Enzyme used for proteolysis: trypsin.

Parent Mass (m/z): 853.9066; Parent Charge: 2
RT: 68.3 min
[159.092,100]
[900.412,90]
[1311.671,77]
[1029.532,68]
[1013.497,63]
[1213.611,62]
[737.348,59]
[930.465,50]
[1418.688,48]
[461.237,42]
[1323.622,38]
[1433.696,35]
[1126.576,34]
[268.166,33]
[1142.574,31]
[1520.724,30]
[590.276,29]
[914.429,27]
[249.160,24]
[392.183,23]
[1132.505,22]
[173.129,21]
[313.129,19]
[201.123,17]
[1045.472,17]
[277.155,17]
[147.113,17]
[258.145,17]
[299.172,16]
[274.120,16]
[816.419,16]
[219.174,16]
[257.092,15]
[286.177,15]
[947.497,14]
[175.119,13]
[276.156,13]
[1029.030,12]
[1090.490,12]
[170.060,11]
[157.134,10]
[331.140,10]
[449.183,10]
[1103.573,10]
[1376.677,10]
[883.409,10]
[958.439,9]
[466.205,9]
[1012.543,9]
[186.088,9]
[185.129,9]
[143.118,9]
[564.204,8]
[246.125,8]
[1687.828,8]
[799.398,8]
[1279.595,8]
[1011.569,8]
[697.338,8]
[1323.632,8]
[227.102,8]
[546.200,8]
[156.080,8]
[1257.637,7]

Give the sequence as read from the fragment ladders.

Precursor: m/z 853.9066; charge: 2+; neutral mass: 1705.799 Da.

y ladder (C-terminus first), start = water + proton (19.018):
y1 147.113: +128.095 = K
y2 276.156: +129.043 = E
y4 461.237: +185.081 = a gap that could be A + N, or G + Q
y5 590.276: +129.039 = E
y6 737.348: +147.072 = F
y7 900.412: +163.064 = Y
y8 1013.497: +113.085 = L/I
y9 1126.576: +113.079 = L/I
y10 1213.611: +87.035 = S
y11 1376.677: +163.066 = Y
y12 1433.696: +57.019 = G
y13 1520.724: +87.028 = S
Intact peptide (MH+) less the final y ion: 186.08 = W

From a start of one proton (1.007), the b ions read from the N-terminal end:
b2 274.120: +273.113 = a gap that could be C(+57.02) + L/I, or S + W
b3 331.140: +57.020 = G

So far the sequence reads WSGYSLLYFE<185.081>EK, with masses in place of the unread parts. Each L may be isoleucine.

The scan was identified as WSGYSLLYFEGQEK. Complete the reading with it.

185.081: GQ, 185.080 by calculation
Whole peptide: calculated 1705.799 Da, measured 1705.799.

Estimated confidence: very high
Peak labels: 159.09: imm. W, 900.41: y7, 1013.50: y8, 1213.61: y10, 737.35: y6, 461.24: y4, 1433.70: y12, 1126.58: y9, 1520.72: y13, 590.28: y5, 249.16: int(LY-CO), 173.13: int(SL-CO), 313.13: b3-H2O, 201.12: int(SL), 277.16: int(LY), 147.11: y1, 258.15: y2-H2O, 274.12: b2, 276.16: y2, 331.14: b3, 1376.68: y11, 186.09: int(GQ), 246.13: a2